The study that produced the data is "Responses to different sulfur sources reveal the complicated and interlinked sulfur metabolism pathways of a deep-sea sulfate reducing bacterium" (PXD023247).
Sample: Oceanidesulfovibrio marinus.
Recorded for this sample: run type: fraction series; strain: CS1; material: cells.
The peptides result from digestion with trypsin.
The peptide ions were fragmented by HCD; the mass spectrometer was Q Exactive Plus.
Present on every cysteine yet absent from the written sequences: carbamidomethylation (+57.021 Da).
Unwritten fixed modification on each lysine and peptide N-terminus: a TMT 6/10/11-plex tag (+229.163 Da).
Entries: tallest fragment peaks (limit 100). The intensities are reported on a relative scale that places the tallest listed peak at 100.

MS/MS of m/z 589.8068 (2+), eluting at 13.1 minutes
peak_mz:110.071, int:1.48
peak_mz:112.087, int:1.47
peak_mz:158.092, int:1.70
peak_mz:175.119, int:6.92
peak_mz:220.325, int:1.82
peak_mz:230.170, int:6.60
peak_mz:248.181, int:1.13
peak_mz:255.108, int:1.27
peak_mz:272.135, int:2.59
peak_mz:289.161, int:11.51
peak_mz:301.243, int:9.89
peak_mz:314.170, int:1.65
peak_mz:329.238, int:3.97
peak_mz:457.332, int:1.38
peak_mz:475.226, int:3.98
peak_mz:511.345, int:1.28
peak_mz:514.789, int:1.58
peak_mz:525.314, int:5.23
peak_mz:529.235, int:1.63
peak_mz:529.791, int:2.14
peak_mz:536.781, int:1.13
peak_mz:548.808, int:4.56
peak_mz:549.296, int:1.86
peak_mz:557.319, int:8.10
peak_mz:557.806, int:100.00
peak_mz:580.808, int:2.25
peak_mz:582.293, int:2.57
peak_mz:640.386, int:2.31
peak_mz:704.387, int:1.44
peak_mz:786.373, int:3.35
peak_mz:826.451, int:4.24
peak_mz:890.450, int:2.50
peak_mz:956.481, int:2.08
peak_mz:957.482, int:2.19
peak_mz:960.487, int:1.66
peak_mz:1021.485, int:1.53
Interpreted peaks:
175.119: y1+ +R
289.161: y2+ +N
475.226: y4+ +GE
329.238: b1+ +V
704.387: b4+ +M[+15.9949]VE
890.450: b6+ +GE
158.092: y1-NH3+
272.135: y2-NH3+
786.373: y7-CH4SO+
511.345: b3-CH4SO+
640.386: b4-CH4SO+
826.451: b6-CH4SO+
301.243: a1+
557.806: prec-CH4SO++
112.087: imm R-NH3
230.170: whole tag
ID: VM[+15.9949]VEGENR
Conf.: very high
PTMs: oxidation on M2; Molecular formula: C45[13C]4H84N13[15N]O17S; Calculated monoisotopic mass: 1177.5964 Da; Intensity explained: 78%; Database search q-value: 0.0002; Protein's organism: Oceanidesulfovibrio marinus; Order taken from the database: M2-E4, G5-E6